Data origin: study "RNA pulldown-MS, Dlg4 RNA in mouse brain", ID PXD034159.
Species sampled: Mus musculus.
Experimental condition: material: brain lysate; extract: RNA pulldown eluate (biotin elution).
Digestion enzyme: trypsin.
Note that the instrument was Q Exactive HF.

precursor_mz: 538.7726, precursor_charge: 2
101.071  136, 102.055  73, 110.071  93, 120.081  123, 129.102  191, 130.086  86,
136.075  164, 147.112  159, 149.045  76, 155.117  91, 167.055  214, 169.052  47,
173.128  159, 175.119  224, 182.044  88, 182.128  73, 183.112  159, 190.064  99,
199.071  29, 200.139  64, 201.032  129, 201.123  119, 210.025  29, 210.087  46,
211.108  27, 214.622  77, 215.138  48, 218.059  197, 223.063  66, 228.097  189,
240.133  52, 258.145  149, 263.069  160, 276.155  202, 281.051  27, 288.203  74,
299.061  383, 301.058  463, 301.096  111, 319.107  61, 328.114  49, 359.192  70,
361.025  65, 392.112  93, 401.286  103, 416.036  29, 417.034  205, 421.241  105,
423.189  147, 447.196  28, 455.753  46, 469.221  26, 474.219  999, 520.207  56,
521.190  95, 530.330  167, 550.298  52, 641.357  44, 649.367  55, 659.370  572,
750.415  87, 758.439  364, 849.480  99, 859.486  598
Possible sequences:
* GC(cam)TVEELLR: very strong, 99%
Formula: C44H77N13O16S
Cleavages seen: 7 of 8
From protein: RAS guanyl-releasing protein 2 (Rasgrp2, Q9QUG9)
Position in protein: 10-18
Observed mass: 1075.531 Da
Identified fragments: 102.055 is imm. E, 175.119 is y1, 190.064 is a2, 218.059 is b2, 288.203 is y2, 301.096 is b3-H2O, 319.107 is b3, 401.286 is y3, 421.241 is y7-H2O^2, 530.330 is y4, 641.357 is y5-H2O, 659.370 is y5, 758.439 is y6, 859.486 is y7